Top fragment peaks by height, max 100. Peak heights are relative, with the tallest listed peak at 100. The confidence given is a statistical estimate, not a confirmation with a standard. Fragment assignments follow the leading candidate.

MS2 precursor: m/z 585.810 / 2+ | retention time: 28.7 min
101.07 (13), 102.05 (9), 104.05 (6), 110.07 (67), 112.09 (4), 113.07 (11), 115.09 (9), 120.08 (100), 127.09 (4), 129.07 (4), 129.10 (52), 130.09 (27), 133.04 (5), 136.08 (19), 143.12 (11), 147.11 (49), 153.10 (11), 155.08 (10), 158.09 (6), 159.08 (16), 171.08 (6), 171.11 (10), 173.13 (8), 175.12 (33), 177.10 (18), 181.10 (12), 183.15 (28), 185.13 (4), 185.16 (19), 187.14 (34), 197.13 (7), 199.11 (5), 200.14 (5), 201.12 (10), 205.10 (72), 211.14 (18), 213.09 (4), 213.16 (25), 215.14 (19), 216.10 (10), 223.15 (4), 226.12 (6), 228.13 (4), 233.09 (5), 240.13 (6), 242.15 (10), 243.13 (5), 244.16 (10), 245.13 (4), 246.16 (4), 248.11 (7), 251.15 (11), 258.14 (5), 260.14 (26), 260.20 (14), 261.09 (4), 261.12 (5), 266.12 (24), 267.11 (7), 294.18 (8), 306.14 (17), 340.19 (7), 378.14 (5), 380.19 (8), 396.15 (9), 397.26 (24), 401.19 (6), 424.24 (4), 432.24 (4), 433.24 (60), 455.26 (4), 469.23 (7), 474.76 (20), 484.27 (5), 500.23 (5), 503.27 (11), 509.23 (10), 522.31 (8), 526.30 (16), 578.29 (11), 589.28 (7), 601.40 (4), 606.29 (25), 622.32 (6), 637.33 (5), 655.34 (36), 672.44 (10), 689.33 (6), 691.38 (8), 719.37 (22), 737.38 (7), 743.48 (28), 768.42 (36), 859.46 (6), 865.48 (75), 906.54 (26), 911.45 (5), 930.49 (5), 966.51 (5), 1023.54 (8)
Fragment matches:
120.08  immonium F
865.48  y7
205.10  b2
110.07  immonium H
433.24  y7++
129.10  y1-H2O
147.11  y1
655.34  y5
768.42  y6
183.15  int PL-CO
130.09  y1-NH3
606.29  int PLEEH
397.26  y3
719.37  int PLEEHL
474.76  y8-H2O++
177.10  a2
211.14  int PL
306.14  b3
526.30  y4
159.08  int GT
260.20  y2
181.10  int TP-H2O
503.27  y9-H2O++
251.15  int HL
509.23  int LEEH
171.11  int TP-CO
396.15  int EEH
102.05  immonium E
1023.54  y9
380.19  int EHL
267.11  int EH
469.23  int PLEE
340.19  int PLE
637.33  y5-H2O
199.11  int TP
378.14  int EEH-H2O
424.24  y7-H2O++
223.15  int HL-CO
Best match: FGTPLEEHLK (confidence 0.99)
Mods: none
Molecular formula: C54H83N13O16
Explained intensity: 61%
Backbone bonds with an ion: 9 of 9
From protein: Rho GTPase-activating protein 17 (ARHGAP17, Q68EM7)
Precursor neutral mass: 1169.605 Da
Order taken from the database: none

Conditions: Species sampled: Homo sapiens. Recorded for this sample: run type: fraction series; strain: HCCLM3; material: cells; health: hepatocellular carcinoma; method: Q Exactive, data-dependent LC-MS/MS. Precursor fragmentation: HCD.